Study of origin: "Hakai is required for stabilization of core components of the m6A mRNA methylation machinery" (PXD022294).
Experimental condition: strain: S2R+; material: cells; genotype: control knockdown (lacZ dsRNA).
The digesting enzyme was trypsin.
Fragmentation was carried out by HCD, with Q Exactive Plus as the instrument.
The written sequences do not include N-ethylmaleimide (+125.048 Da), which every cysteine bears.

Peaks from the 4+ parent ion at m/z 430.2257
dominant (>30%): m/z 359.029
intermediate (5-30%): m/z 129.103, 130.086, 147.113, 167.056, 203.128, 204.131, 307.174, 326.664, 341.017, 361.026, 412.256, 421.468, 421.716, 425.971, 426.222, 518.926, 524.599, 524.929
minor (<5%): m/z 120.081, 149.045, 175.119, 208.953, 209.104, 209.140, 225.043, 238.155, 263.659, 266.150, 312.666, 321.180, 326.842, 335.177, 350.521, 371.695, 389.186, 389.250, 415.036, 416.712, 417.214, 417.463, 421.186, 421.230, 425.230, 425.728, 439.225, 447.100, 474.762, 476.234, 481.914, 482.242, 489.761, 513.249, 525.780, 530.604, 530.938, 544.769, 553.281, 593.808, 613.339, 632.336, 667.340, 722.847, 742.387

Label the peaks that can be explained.
y1 at 147.113 | y3 at 389.250 | y4^2 at 263.659 | y5 at 613.339 | y5^2 at 307.174 | y6 at 742.387 | y6^2 at 371.695 | y7^2 at 421.230 | y8^2 at 489.761 | y8^3 at 326.842 | y9^3 at 350.521 | y10^2 at 593.808 | y11^2 at 667.340 | y13^3 at 530.604 | b5^2 at 335.177 | b7^2 at 439.225 | b9^2 at 553.281 | b13^3 at 524.599 | y1-H2O at 129.103 | y1-NH3 at 130.086 | b2-H2O^2 at 120.081 | b5-NH3^2 at 326.664 | b9-NH3^2 at 544.769 | prec-H2O^4 at 425.728 | prec-NH3^4 at 425.971 | prec-NH3^4 13C at 426.222 | y13^3 13C at 530.938

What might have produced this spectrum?
KQQFHAHVESHNKK
Confidence in the match: almost certain, 99%

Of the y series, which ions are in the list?
y1, y3, y4, y5, y6, y7, y8, y9, y10, y11 and y13.

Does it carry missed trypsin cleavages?
2 in total, after K1 and K13.

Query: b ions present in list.
b5, b7, b9 and b13.